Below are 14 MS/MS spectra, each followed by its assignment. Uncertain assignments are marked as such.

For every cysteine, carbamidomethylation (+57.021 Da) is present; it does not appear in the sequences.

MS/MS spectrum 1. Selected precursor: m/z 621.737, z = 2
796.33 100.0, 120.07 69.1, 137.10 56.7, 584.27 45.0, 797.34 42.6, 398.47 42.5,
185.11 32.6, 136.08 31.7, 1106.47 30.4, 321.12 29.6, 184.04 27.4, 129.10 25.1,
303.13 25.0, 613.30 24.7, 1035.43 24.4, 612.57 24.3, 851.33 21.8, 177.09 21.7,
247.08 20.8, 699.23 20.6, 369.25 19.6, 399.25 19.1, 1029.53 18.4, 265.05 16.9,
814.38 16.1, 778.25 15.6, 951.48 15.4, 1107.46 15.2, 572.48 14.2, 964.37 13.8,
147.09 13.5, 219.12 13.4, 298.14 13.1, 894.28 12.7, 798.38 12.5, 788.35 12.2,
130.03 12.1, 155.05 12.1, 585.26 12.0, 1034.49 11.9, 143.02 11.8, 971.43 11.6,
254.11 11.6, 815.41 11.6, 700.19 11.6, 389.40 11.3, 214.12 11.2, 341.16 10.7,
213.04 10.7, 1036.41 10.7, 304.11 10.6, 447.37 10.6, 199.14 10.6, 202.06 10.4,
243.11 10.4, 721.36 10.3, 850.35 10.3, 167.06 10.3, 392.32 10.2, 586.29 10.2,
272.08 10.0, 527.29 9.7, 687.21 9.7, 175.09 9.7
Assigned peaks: 120.07 (immonium F), 167.06 (y1-18), 184.04 (b3-18), 185.11 (y1), 202.06 (b3), 254.11 (y2-18), 272.08 (y2), 321.12 (a4), 341.16 (y3-98), 527.29 (y5-98), 584.27 (y6-98), 585.26 (y6-98 13C), 699.23 (y7-98), 700.19 (y7-98 13C), 796.33 (y8-98), 894.28 (y8), 971.43 (b10)
Rank 1: GSGFPDGEGS[Phospho]SR[Label:13C(6)15N(4)]
How sure: 75%
Other candidates: GSGFPDGEGSS[Phospho]R[Label:13C(6)15N(4)], probability 20%
The doubt is over which residue is modified.
Protein match: Leukosialin (SPN, P16150) | Protein positions: 327-338 | Species: Homo sapiens

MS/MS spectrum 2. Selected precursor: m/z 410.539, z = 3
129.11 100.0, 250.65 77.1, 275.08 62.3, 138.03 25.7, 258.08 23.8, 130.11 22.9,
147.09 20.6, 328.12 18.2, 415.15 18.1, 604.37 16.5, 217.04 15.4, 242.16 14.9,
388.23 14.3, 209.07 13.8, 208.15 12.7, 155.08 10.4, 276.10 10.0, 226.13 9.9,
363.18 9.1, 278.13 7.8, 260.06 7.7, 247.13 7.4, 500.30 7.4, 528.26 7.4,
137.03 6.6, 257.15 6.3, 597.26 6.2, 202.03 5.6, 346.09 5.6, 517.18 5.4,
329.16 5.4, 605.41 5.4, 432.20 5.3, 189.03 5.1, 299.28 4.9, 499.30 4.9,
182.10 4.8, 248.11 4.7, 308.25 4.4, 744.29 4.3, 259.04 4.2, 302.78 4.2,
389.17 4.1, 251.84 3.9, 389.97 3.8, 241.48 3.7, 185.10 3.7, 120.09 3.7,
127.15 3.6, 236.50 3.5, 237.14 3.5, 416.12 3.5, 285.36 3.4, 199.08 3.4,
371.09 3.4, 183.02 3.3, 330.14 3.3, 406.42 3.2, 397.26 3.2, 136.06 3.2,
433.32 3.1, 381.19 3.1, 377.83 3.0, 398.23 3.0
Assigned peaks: 129.11 (y1-18), 138.03 (b2^2+ or y2^2+), 147.09 (y1), 208.15 (b4-98^2+), 247.13 (a2), 258.08 (y2-17 or b2-17), 275.08 (b2 or y2), 302.78 (y5^2+), 308.25 (b6-98^2+), 328.12 (b3-18), 346.09 (b3), 388.23 (y3), 389.17 (y3 13C), 415.15 (b4-98), 416.12 (b4-98 13C), 499.30 (y4-18), 500.30 (y4-17), 528.26 (b5-98), 604.37 (y5), 605.41 (y5 13C), 744.29 (b7-98)
Rank 1: HHAS[Phospho]ISELKK
How sure: 85%
Other candidates: HHASIS[Phospho]ELKK, probability 10%
The doubt is over which residue is modified.
Explained intensity: 53% | Protein match: Protein 4.1 (EPB41, P11171) | Protein positions: 681-690 | Species: Homo sapiens

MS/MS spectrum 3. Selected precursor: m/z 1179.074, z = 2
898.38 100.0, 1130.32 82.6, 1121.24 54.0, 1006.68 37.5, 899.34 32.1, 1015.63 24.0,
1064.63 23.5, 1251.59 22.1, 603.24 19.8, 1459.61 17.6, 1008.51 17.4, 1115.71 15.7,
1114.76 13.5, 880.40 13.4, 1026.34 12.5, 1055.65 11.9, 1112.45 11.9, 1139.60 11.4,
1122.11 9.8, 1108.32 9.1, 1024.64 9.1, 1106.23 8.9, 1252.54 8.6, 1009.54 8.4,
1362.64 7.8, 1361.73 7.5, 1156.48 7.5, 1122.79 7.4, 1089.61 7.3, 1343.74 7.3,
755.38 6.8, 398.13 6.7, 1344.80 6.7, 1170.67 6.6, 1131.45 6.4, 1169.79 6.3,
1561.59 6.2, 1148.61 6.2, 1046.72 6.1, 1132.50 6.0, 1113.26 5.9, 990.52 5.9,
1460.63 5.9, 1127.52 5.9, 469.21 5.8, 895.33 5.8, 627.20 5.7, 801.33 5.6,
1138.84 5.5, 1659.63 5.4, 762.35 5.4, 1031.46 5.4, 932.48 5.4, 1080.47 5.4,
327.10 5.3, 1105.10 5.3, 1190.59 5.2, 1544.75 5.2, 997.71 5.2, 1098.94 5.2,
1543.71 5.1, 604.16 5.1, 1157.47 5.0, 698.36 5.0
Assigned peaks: 327.10 (b3), 603.24 (y5), 604.16 (y5 13C), 627.20 (b6), 698.36 (b7), 755.38 (b8), 801.33 (y7), 880.40 (y8-18), 898.38 (y8), 899.34 (y8 13C), 1006.68 (b20-98^2+), 1008.51 (y9-18 or b11-98), 1015.63 (y20-98^2+), 1026.34 (y9), 1055.65 (b20^2+ or y20-18^2+), 1064.63 (y20^2+), 1106.23 (b21^2+ or b11), 1130.32 (prec-98^2+), 1251.59 (y11), 1252.54 (y11 13C), 1361.73 (b14-98), 1362.64 (b14-98 13C), 1459.61 (b14), 1460.63 (b14 13C), 1561.59 (y15-98), 1659.63 (y15)
Rank 1: TKPTQAAGPSS[Phospho]PQKPPTPEETK
How sure: 90%
Other candidates: TKPTQAAGPS[Phospho]SPQKPPTPEETK, probability 10%
The doubt is over which residue is modified.
Explained intensity: 61% | Protein match: DNA repair protein XRCC1 (XRCC1, P18887) | Protein positions: 437-458 | Species: Homo sapiens

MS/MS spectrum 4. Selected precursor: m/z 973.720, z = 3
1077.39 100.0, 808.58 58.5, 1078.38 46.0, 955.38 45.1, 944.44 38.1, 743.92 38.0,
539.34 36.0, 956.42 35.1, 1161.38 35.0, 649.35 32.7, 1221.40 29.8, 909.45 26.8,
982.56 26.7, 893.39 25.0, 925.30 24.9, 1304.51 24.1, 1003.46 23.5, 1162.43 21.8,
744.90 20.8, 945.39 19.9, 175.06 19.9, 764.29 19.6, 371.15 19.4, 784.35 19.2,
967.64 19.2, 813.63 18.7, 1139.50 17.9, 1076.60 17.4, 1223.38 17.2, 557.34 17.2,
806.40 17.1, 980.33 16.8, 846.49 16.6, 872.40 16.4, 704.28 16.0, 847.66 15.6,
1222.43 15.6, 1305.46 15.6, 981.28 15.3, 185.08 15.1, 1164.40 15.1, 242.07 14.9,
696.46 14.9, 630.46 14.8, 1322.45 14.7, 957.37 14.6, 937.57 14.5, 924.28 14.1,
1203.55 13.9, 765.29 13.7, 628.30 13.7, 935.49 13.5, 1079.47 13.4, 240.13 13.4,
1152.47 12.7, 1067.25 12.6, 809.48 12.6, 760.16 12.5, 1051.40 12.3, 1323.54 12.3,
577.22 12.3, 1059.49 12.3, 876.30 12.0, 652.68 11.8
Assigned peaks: 175.06 (y1), 240.13 (b2-18), 371.15 (b3), 539.34 (y10^2+), 628.30 (b5), 630.46 (b12^2+), 649.35 (y6), 764.29 (y7), 846.49 (y16-98^2+), 876.30 (y8-17), 893.39 (y8), 967.64 (prec-18^3+), 980.33 (y9), 1077.39 (y10), 1164.40 (b22^2+), 1203.55 (y12-98), 1304.51 (y13-98), 1305.46 (y13-98 13C)
Rank 1: EKLQEEGGGSDEEETGS[Phospho]PSEDGMQSAR
How sure: 60%
Other candidates: EKLQEEGGGS[Phospho]DEEETGSPSEDGMQSAR, probability 25%; EKLQEEGGGSDEEET[Phospho]GSPSEDGMQSAR, probability 10%
The doubt is over which residue is modified.
Protein match: Periodic tryptophan protein 1 homolog (PWP1, Q13610) | Protein positions: 41-67 | Species: Homo sapiens

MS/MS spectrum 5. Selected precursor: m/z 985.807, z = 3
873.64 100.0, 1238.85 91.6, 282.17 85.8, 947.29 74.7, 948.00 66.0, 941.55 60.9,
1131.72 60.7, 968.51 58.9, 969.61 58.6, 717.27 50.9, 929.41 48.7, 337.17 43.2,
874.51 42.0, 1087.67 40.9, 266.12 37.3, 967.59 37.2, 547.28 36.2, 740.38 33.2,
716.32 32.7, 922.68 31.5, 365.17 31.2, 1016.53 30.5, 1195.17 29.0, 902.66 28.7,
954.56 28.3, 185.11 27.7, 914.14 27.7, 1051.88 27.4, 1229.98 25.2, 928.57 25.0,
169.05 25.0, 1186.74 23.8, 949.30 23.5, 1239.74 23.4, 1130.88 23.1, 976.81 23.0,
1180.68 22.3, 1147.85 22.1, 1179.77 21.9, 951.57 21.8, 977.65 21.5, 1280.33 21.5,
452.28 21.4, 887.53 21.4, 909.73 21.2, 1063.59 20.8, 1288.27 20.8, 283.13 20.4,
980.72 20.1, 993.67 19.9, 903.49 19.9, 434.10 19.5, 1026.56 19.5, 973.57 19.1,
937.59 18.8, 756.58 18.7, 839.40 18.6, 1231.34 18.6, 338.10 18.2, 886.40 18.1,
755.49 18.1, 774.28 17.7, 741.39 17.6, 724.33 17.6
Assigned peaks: 169.05 (b2-17), 185.11 (y1), 266.12 (b3-17), 282.17 (y2), 365.17 (b4-17), 452.28 (b5-17), 547.28 (y5-98), 755.49 (b8), 774.28 (y6), 839.40 (b9-17), 873.64 (y16-98^2+ or y15^2+), 922.68 (y16^2+), 968.51 (y8), 1087.67 (y20-98^2+), 1195.17 (y22-98^2+), 1238.85 (y23-98^2+)
Rank 1: QGPVSQSATQQPVTADK[Label:13C(6)15N(2)]QQGHEPVS[Phospho]PR[Label:13C(6)15N(4)]
How sure: 99%
Explained intensity: 32% | Protein match: WW domain-containing adapter protein with coiled-coil (WAC, Q9BTA9) | Protein positions: 487-513 | Species: Homo sapiens

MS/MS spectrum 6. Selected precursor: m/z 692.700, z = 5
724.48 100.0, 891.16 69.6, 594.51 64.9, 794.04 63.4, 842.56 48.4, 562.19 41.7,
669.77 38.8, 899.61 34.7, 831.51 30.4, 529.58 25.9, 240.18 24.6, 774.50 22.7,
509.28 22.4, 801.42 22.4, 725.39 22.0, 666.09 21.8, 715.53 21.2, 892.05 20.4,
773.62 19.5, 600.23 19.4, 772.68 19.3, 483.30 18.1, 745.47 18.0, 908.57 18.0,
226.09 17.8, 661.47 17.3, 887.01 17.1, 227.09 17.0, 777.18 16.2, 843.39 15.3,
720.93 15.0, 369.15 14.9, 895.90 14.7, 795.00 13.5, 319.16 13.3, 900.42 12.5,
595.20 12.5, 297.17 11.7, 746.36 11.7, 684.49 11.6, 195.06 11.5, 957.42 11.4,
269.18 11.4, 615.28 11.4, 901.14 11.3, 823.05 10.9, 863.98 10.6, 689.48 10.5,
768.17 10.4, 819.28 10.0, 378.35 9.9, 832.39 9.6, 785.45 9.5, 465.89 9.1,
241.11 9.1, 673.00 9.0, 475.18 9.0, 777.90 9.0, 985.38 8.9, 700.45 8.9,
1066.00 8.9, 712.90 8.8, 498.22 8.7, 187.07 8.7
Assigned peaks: -
Rank 1: no reliable match

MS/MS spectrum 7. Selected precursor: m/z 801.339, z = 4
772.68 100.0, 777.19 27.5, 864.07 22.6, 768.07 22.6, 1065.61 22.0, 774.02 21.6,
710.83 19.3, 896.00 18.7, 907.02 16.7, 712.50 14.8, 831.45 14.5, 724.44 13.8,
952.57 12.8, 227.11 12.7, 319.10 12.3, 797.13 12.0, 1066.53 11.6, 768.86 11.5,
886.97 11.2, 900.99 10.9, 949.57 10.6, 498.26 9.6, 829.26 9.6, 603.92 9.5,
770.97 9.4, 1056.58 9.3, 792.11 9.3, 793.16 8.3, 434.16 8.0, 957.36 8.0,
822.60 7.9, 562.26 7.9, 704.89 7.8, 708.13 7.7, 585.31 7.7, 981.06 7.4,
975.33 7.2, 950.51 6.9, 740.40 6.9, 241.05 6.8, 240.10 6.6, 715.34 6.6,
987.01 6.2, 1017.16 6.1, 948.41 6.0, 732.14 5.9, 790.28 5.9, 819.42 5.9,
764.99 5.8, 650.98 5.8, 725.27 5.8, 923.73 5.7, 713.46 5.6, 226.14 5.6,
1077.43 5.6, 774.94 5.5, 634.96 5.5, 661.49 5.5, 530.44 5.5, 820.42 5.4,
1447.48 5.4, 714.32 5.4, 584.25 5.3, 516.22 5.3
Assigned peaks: 241.05 (b2-18), 319.10 (y3), 434.16 (y4), 498.26 (b4-18), 516.22 (b4), 562.26 (y5), 585.31 (b5-18), 603.92 (y10^2+), 661.49 (y11^2+), 715.34 (b6-17), 724.44 (y13-98^2+), 732.14 (b6), 770.97 (b13-18^2+), 777.19 (prec-98^4+), 797.13 (prec-18^4+), 819.42 (y7), 829.26 (b7-18 or b14^2+), 831.45 (y15-98^2+), 896.00 (y16-98^2+), 948.41 (y8), 952.57 (y17-98^2+), 957.36 (b8-18), 975.33 (b8), 1017.16 (y18-98^2+), 1065.61 (y19-98^2+), 1077.43 (y9), 1447.48 (y13-98)
Rank 1: EEKESEDKPEIEDVGS[Phospho]DEEEEKKDGDK
How sure: 98%
Explained intensity: 38% | Protein match: Heat shock protein HSP 90-alpha (HSP90AA1, P07900) | Protein positions: 248-274 | Species: Homo sapiens

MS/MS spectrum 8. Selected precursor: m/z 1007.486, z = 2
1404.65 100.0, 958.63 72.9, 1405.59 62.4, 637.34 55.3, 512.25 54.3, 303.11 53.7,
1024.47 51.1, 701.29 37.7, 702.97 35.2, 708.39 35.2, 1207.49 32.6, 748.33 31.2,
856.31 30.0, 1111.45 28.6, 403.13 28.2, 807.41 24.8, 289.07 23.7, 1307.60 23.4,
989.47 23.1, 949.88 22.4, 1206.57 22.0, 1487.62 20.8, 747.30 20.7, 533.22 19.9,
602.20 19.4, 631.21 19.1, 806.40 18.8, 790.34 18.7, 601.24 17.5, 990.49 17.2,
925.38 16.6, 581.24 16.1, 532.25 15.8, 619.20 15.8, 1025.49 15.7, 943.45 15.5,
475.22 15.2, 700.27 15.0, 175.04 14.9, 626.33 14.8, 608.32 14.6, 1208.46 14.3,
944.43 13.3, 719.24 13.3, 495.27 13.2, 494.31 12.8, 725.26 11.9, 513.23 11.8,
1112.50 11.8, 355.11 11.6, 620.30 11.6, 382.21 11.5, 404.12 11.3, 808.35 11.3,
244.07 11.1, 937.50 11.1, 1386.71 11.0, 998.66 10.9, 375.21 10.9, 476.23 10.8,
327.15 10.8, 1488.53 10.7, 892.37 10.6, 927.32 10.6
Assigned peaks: 175.04 (y1), 495.27 (b10-98^2+), 512.25 (b5-98), 513.23 (b5-98 13C), 631.21 (y5), 702.97 (y13^2+), 856.31 (y7), 892.37 (b9-98), 927.32 (y8), 958.63 (prec-98^2+), 989.47 (b10-98), 998.66 (prec-18^2+), 1024.47 (y9), 1025.49 (y9 13C), 1111.45 (y10), 1112.50 (y10 13C), 1307.60 (y12), 1404.65 (y13), 1405.59 (y13 13C), 1487.62 (y14-98), 1488.53 (y14-98 13C)
Rank 1: AKTQT[Phospho]PPVSPAPQPTEER
How sure: 85%
Other candidates: AKT[Phospho]QTPPVSPAPQPTEER, probability 10%
The doubt is over which residue is modified.
Explained intensity: 43% | Protein match: Src substrate cortactin (CTTN, Q14247) | Protein positions: 397-414 | Species: Homo sapiens

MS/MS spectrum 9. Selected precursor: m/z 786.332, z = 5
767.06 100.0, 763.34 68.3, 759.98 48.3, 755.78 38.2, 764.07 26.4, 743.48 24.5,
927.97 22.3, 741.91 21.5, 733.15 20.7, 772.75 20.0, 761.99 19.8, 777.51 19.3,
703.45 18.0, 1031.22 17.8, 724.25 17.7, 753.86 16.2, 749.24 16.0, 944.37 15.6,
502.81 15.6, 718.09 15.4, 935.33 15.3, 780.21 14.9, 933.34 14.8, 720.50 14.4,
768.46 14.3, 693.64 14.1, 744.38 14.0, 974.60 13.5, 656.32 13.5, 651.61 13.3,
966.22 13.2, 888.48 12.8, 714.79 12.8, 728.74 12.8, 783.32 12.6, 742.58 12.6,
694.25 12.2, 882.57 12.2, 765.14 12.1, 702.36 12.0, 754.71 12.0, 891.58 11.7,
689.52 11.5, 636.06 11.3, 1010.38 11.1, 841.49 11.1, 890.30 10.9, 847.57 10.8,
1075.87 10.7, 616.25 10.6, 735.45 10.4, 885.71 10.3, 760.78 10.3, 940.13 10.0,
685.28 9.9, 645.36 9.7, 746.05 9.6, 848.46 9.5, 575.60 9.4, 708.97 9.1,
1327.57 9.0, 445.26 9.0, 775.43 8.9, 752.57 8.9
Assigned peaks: 445.26 (y4), 616.25 (b6), 694.25 (b12^2+), 702.36 (b13-98^2+), 703.45 (b7), 743.48 (y7), 744.38 (y7 13C), 746.05 (b14-98^2+), 763.34 (b21-98^3+), 767.06 (prec-98^5+), 935.33 (b9-98), 940.13 (b17-98^2+), 944.37 (y9)
Rank 1: ERDGGTSYS[Phospho]PQENSHNHSALHSSNSHSSNPSNNPSK
How sure: 75%
Other candidates: ERDGGTS[Phospho]YSPQENSHNHSALHSSNSHSSNPSNNPSK, probability 20%
The doubt is over which residue is modified.
Protein match: WW domain-containing adapter protein with coiled-coil (WAC, Q9BTA9) | Protein positions: 88-123 | Species: Homo sapiens

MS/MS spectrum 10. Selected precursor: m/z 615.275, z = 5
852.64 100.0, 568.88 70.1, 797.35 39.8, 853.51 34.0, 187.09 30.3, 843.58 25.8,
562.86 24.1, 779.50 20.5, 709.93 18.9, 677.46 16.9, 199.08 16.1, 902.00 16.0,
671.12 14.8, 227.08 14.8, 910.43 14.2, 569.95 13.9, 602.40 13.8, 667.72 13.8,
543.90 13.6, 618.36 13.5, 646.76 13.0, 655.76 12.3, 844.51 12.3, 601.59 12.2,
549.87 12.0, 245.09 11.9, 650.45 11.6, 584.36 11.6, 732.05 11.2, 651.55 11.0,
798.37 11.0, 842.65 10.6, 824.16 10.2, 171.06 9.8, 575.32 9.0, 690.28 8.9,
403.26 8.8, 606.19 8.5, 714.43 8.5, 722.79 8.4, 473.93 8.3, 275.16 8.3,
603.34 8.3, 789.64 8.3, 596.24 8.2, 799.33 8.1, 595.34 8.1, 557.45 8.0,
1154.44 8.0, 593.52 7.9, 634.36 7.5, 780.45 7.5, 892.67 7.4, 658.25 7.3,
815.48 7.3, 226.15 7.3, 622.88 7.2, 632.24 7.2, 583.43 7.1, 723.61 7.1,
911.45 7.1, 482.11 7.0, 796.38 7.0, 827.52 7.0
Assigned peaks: 199.08 (b2-18), 275.16 (y2), 403.26 (y3), 473.93 (y8^2+), 557.45 (y5-18), 568.88 (y15-98^3+), 575.32 (y5), 634.36 (y16^3+), 690.28 (y6), 732.05 (y12^2+), 789.64 (y13^2+), 815.48 (b7), 824.16 (y14-98^2+), 852.64 (b22^3+ or y15-98^2+), 910.43 (b8-18), 1154.44 (b10-18)
Rank 1: ESEDKPEIEDVGS[Phospho]DEEEEKKDGDKKK
How sure: 98%
Explained intensity: 33% | Protein match: Heat shock protein HSP 90-alpha (HSP90AA1, P07900) | Protein positions: 251-276 | Species: Homo sapiens

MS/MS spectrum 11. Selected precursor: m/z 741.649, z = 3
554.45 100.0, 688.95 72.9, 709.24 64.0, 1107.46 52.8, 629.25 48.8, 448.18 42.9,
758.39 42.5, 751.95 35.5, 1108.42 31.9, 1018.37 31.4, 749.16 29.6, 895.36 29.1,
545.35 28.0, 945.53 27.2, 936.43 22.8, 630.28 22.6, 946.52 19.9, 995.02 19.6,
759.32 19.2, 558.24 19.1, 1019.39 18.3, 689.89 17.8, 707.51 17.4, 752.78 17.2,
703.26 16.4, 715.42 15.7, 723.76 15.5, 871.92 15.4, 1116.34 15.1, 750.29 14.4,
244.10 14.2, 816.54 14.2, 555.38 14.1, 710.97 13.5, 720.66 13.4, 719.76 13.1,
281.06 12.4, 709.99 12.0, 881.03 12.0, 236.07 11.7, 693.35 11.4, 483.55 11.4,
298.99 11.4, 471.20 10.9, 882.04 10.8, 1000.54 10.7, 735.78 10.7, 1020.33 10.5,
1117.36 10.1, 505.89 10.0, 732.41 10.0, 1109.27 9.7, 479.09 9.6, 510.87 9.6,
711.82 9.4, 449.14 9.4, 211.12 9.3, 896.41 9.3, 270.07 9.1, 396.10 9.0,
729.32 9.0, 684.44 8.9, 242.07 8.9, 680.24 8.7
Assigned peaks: 236.07 (b2 or y4^2+), 242.07 (y2), 448.18 (y8^2+), 471.20 (y4), 505.89 (y9^2+), 554.45 (y10^2+), 558.24 (y5), 629.25 (y6), 630.28 (y6 13C), 684.44 (b13-98^2+), 688.95 (y13^2+), 709.24 (prec-98^3+), 735.78 (prec-18^3+), 751.95 (y15-98^2+), 758.39 (y7), 759.32 (y7 13C), 816.54 (y16-98^2+), 881.03 (y17-98^2+), 895.36 (y8), 896.41 (y8 13C), 945.53 (y18-98^2+), 1018.37 (b10-98), 1019.39 (b10-98 13C), 1107.46 (y10), 1108.42 (y10 13C), 1116.34 (b10), 1117.36 (b10 13C)
Rank 1: K[Label:13C(6)15N(2)]VEEEGS[Phospho]PGDPDHEASTQGR[Label:13C(6)15N(4)]
How sure: 99%
Explained intensity: 60% | Protein match: Opioid growth factor receptor (OGFR, Q9NZT2) | Protein positions: 309-328 | Species: Homo sapiens

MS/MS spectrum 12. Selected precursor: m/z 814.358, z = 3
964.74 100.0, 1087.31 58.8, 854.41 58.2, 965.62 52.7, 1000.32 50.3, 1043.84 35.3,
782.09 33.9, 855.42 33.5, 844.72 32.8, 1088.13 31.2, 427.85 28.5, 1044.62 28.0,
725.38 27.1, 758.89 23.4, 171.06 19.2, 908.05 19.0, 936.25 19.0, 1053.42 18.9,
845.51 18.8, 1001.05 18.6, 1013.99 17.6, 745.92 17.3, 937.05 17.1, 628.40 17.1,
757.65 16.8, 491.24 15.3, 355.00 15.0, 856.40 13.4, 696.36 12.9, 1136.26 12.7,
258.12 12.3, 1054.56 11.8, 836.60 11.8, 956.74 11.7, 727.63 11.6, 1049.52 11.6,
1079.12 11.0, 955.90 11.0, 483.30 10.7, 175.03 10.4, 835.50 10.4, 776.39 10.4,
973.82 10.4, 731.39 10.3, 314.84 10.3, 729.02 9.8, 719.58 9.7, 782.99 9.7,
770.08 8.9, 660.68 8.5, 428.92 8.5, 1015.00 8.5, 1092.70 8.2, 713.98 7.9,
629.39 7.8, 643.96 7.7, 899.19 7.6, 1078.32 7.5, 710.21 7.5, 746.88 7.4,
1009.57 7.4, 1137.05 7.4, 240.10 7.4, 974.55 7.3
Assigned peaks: 171.06 (b2), 175.03 (y1), 240.10 (b3-18), 258.12 (b3), 314.84 (y6^2+), 491.24 (y5), 628.40 (y6), 629.39 (y6 13C), 727.63 (y13^2+), 782.09 (prec-98^3+), 844.72 (y15^2+), 854.41 (y8), 855.42 (y8 13C), 956.74 (y17^2+), 964.74 (y19-98^2+), 1000.32 (y20-98^2+), 1043.84 (y21-98^2+), 1053.42 (y10), 1054.56 (y10 13C), 1087.31 (y22-98^2+), 1092.70 (y21^2+), 1136.26 (y22^2+)
Rank 1: GLSSAGGGS[Phospho]PHREDAQPEHSASAR
How sure: 98%
Explained intensity: 49% | Protein match: Transcription factor IIIB 90 kDa subunit (BRF1, Q92994) | Protein positions: 545-568 | Species: Homo sapiens

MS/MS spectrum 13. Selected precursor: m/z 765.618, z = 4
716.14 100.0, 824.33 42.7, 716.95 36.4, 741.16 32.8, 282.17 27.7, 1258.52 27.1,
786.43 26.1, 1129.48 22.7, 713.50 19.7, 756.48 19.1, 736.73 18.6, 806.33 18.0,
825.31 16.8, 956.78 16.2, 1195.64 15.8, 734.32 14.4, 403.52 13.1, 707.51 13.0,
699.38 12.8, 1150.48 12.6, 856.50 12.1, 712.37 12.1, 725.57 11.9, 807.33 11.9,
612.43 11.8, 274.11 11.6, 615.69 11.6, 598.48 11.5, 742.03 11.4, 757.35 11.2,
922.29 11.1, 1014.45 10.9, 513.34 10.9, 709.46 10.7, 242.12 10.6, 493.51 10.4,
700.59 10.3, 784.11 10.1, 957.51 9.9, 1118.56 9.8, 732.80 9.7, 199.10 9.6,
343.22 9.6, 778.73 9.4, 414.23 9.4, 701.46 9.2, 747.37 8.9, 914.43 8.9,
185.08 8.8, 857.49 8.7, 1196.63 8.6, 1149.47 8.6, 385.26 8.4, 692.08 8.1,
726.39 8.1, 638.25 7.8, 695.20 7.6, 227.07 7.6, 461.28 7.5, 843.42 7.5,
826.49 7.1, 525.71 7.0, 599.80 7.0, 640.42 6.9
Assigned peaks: 199.10 (b2-98), 242.12 (y2), 343.22 (y3), 414.23 (y4), 461.28 (b8-98^2+), 513.34 (y5), 525.71 (b9-98^2+), 598.48 (y12^2+), 599.80 (y17^3+), 612.43 (y6), 638.25 (y18^3+), 699.38 (y7), 716.14 (b18^3+), 725.57 (y14-18^2+), 734.32 (y14^2+), 741.16 (prec-98^4+), 747.37 (b12^2+), 784.11 (y15^2+), 786.43 (y8), 824.33 (b7-98), 825.31 (b7-98 13C), 914.43 (y9), 922.29 (b7), 956.78 (y18^2+), 1195.64 (y12), 1196.63 (y12 13C)
Rank 1: ES[Phospho]R[Label:13C(6)15N(4)]QESDPEDDDVK[Label:13C(6)15N(2)]K[Label:13C(6)15N(2)]PALQSSVVATSK[Label:13C(6)15N(2)]
How sure: 55%
Other candidates: ESR[Label:13C(6)15N(4)]QES[Phospho]DPEDDDVK[Label:13C(6)15N(2)]K[Label:13C(6)15N(2)]PALQSSVVATSK[Label:13C(6)15N(2)], probability 45%
The doubt is over which residue is modified.
Protein match: Pinin (PNN, Q9H307) | Protein positions: 95-121 | Species: Homo sapiens

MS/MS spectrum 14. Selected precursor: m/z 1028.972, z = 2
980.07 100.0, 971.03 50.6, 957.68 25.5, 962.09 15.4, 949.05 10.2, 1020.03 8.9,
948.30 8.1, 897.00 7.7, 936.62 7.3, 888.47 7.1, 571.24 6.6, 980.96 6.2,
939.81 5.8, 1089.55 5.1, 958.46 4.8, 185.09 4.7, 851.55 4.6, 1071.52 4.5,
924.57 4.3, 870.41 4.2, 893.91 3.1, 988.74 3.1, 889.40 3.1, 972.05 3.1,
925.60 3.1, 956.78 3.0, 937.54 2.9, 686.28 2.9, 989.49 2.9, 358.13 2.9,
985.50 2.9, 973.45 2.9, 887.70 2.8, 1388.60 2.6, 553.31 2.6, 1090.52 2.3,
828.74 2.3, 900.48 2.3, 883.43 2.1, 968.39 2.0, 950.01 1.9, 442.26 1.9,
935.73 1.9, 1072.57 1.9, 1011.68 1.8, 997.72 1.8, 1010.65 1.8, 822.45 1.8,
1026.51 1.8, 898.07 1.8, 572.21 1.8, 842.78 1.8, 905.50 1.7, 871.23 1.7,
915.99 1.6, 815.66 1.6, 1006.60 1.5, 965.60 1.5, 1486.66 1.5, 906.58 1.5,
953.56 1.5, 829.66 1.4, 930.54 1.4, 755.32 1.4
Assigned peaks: 185.09 (y1), 553.31 (y4-18), 571.24 (y4), 572.21 (y4 13C), 686.28 (y5), 755.32 (b7-98), 851.55 (y13-98^2+), 870.41 (b8-98), 871.23 (b8-98 13C), 900.48 (y13^2+), 968.39 (b8), 980.07 (prec-98^2+), 988.74 (y7), 1020.03 (prec-18^2+), 1071.52 (y8-18), 1089.55 (y8), 1090.52 (y8 13C), 1388.60 (b12-98), 1486.66 (b12)
Rank 1: AGET[Phospho]R[Label:13C(6)15N(4)]FTDTR[Label:13C(6)15N(4)]K[Label:13C(6)15N(2)]DEQER[Label:13C(6)15N(4)]
How sure: 50%
Other candidates: AGETR[Label:13C(6)15N(4)]FT[Phospho]DTR[Label:13C(6)15N(4)]K[Label:13C(6)15N(2)]DEQER[Label:13C(6)15N(4)], probability 40%; AGETR[Label:13C(6)15N(4)]FTDT[Phospho]R[Label:13C(6)15N(4)]K[Label:13C(6)15N(2)]DEQER[Label:13C(6)15N(4)], probability 10%
The doubt is over which residue is modified.
Protein match: Elongation factor 2 (EEF2, P13639) | Protein positions: 51-66 | Species: Homo sapiens

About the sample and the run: The biological material was derived from Homo sapiens. What were the spectra measured on? Orbitrap Fusion. Low-resolution MS/MS; allow 0.5 m/z on fragment masses.